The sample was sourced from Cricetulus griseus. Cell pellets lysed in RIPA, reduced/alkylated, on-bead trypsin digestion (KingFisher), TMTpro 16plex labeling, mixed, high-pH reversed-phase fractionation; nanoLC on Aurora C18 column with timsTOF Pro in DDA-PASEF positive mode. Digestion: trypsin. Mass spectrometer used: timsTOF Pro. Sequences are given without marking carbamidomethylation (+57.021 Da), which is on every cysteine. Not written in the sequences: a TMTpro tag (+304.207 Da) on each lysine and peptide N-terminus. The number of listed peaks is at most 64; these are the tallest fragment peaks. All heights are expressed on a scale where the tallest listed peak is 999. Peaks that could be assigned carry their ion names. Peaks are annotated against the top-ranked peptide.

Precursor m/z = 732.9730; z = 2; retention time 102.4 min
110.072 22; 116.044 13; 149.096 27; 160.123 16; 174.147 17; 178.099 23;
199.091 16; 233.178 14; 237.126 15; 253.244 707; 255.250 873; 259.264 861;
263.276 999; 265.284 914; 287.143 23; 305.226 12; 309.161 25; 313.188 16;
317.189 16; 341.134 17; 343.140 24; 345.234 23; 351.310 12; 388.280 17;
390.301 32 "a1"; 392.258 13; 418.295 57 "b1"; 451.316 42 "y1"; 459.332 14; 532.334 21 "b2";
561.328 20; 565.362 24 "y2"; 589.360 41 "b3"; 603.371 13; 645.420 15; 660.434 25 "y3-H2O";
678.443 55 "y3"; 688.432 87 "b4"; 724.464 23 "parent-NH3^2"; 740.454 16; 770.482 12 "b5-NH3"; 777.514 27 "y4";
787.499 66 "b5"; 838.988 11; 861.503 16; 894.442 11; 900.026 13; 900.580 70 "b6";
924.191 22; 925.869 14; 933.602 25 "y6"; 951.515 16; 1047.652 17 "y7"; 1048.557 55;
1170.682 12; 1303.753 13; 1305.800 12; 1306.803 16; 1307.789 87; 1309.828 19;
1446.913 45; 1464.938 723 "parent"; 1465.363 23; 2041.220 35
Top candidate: LNGVVLNK
Probability: 90%
PTMs: only the fixed ones
Elemental formula: C54[13C]14H119N13[15N]4O17
Calculated monoisotopic mass: 1463.9321 Da
Error: -0.4 ppm
Explained intensity: 20%
Residues whose order the peaks leave open: none